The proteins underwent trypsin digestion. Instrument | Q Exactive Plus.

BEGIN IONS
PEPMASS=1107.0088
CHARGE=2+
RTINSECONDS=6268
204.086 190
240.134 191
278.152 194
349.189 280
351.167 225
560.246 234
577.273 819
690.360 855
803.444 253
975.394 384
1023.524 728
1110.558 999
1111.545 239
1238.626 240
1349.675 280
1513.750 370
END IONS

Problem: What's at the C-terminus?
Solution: Lysine, written K.

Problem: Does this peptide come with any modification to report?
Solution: Yes, it has cyclisation to pyroglutamate on the N-terminus and carbamidomethylation on C6.

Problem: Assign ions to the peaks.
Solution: 278.152: y2; 349.189: y3; 577.273: y5; 690.360: y6; 803.444: y7; 1023.524: y9; 1110.558: y10; 1238.626: y11; 1513.750: y13; 240.134: b2; 975.394: b8; 560.246: y5-NH3; 351.167: b3-H2O

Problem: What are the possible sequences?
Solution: [-17.0265]-QKENGC[+57.0215]FQQSGYLLNNAMK (99%)

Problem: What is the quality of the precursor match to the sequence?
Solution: Theory gives m/z 1107.0093; the error is then -0.5 ppm.

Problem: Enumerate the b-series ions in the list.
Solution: b2 and b8.

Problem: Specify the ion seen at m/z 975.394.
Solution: Ion b8 is the peak at m/z 975.394: the first 8 residues (QKENGCFQ), charge 1+.

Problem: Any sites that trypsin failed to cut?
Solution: 1; cleavage was missed after K2.